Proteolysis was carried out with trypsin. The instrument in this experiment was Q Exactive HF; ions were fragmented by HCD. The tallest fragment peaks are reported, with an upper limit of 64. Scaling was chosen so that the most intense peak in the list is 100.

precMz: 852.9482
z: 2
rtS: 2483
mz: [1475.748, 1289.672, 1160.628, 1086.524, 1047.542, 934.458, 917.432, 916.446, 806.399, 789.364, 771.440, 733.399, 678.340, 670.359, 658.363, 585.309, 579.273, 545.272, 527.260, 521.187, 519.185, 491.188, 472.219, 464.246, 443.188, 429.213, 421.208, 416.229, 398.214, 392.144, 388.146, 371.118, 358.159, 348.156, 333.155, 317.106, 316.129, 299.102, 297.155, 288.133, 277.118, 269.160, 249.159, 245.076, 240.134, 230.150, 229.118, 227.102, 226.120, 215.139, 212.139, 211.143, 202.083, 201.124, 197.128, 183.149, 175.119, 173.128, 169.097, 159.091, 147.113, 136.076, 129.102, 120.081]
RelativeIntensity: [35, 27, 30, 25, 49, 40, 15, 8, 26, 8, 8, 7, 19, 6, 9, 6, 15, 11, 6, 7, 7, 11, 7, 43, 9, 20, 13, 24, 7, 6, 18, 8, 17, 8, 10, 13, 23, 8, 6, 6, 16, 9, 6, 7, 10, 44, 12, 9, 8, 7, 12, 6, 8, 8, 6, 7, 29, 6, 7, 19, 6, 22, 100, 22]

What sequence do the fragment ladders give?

With m/z 852.9482 and charge 2+, the precursor has a neutral mass of 1703.882 Da.

y ladder from the C-terminus, baseline water + proton = 19.018:
y1 175.119: +156.101 = R
y ion 464.246: +289.127 = a gap of unknown composition
y ion 579.273: +115.027 = D
y ion 678.340: +99.067 = V
y ion 806.399: +128.059 = Q
y ion 934.458: +128.059 = Q
y ion 1047.542: +113.084 = L/I
y ion 1160.628: +113.086 = L/I
y ion 1289.672: +129.044 = E
y ion 1475.748: +186.076 = W
Final y -> MH+: 229.14 = maybe K + T; order not shown

Beginning at a proton (1.007), read the b ions from the N-terminus:
b2 230.150: +229.143 = maybe K + T; order not shown
b3 416.229: +186.079 = W
b4 545.272: +129.043 = E
b6 771.440: +226.168 = a gap consistent with L/I + L/I

So far the sequence reads (229.143 Da)WELLQQVD(289.127 Da)R, with masses in place of the unread parts. Leu and Ile weigh the same, so both are written L.

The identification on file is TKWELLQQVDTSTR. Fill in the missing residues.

229.143 Da is TK, whose residues add up to 229.143.
289.127 Da is TST, whose residues add up to 289.127.
Peptide mass: 1703.884 Da (calculated).

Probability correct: 99%
Explained peaks: 1047.542 y(9), 230.150 b(2), 464.246 y(4), 934.458 y(8), 1475.748 y(12), 1160.628 y(10), 175.119 y(1), 1289.672 y(11), 806.399 y(7), 416.229 b(3), 316.129 WE internal, 429.213 WEL internal, 159.091 Imm-W, 678.340 y(6), 579.273 y(5), 917.432 y(8)-NH3, 212.139 b(2)-H2O, 545.272 b(4), 916.446 y(8)-H2O, 771.440 b(6), 398.214 b(3)-H2O, 288.133 WE-CO internal, 527.260 b(4)-H2O